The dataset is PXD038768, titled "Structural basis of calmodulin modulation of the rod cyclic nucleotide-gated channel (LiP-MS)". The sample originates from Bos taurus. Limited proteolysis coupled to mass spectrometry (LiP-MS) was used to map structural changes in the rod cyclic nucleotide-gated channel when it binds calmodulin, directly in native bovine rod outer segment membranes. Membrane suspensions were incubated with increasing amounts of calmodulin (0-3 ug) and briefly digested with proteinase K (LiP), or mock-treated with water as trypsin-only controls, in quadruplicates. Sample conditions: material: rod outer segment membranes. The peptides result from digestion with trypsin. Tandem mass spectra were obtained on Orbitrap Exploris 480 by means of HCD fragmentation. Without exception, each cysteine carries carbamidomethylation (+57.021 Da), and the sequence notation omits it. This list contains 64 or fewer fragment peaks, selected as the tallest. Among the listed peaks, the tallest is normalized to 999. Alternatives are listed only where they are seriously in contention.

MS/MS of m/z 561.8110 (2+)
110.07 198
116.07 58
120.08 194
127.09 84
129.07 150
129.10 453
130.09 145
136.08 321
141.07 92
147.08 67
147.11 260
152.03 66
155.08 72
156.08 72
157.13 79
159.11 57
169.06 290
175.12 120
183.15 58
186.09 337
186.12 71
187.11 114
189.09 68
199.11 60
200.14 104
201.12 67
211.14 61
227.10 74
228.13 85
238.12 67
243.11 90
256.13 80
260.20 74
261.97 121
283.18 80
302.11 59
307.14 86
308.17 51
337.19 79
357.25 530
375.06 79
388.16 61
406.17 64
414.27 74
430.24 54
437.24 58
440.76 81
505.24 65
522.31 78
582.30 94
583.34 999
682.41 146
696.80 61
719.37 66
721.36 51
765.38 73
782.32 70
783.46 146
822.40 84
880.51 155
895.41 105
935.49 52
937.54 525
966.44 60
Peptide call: GQGPTVPEPLK, probability 99%
Molecular formula: C50H83N13O16
Calculated monoisotopic mass: 1121.6081 Da
Precursor error: -0.6 ppm
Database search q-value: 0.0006
Measured neutral mass: 1121.607 Da
Interpreted peaks: y_1 +K = 147.11; y_2 +L = 260.20; y_3 +P = 357.25; y_5 +PE = 583.34; y_6 +V = 682.41; y_7 +T = 783.46; y_8 +P = 880.51; y_8++ = 440.76; y_9 +G = 937.54; b_2 +GQ = 186.09; b_3 +G = 243.11; y_1-H2O = 129.10; y_1-NH3 = 130.09; b_2-NH3 = 169.06; int GP-CO = 127.09; int GP = 155.08; int PL-CO = 183.15; int PT = 199.11; int TV = 201.12; int PL = 211.14; int PE = 227.10; int GPT-H2O = 238.12; int GPT = 256.13; int PEPL = 437.24